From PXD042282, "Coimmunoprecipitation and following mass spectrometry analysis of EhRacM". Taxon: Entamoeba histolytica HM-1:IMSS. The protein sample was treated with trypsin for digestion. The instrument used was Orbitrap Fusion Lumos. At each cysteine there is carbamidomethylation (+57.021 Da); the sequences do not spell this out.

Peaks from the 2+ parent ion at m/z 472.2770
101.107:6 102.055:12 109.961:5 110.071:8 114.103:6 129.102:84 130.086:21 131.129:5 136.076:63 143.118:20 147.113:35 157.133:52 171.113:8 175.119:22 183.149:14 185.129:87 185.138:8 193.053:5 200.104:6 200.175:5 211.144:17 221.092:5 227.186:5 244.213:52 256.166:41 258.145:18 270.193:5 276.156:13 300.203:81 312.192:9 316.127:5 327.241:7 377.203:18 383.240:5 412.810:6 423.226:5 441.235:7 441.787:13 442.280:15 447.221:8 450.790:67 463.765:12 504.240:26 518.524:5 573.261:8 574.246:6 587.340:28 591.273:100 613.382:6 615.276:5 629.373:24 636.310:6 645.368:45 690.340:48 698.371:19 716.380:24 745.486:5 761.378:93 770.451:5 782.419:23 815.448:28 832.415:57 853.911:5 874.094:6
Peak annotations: {"y1": 147.113, "y2": 276.156, "y3": 377.203, "y5": 587.340, "y6": 716.380, "y7": 815.448, "y1-H2O": 129.102, "y1-NH3": 130.086, "y2-H2O": 258.145, "y6-H2O": 698.371, "b2-NH3": 211.144, "a1": 101.107, "a2": 200.175, "prec-NH3²⁺": 463.765, "imm(E)": 102.055}
Top hit: KVEPITEK
Confidence: confident, 99%
Modified residues: none
Elemental formula: C42H74N10O14
Calculated monoisotopic mass: 942.5386 Da
Intensity explained: 23%
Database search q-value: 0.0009
Neutral mass: 942.539 Da
Order taken from the database: P4-I5